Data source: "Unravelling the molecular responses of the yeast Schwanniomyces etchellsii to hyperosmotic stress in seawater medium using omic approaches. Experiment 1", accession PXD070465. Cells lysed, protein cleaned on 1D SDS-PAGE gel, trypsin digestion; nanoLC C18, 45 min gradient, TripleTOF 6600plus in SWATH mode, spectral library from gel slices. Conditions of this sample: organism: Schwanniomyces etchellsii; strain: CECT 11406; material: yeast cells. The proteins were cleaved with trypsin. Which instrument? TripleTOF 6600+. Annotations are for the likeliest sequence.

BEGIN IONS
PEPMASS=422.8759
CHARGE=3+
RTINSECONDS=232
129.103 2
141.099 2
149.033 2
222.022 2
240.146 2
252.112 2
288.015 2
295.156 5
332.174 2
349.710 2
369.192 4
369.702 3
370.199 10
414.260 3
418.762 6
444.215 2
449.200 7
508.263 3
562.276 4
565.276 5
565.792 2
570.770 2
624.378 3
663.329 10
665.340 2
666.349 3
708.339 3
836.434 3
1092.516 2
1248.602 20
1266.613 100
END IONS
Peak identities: 449.200: y3; 562.276: y4; 663.329: y5; 332.174: y5^2; 444.215: y7^2; 508.263: y8^2; 565.276: y9^2; 252.112: b2; 1092.516: b9
Putative peptide: HNKSHTLC(+57.02)NR
Confidence: very high
Could also be: nothing close
Modifications: carbamidomethylation on C8 | Chemical formula: C50H83N21O16S | Theoretical neutral mass: 1265.6047 Da | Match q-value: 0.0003 | Neutral mass: 1265.606 Da | Residues the ladder does not order: S4-H5, C8-N9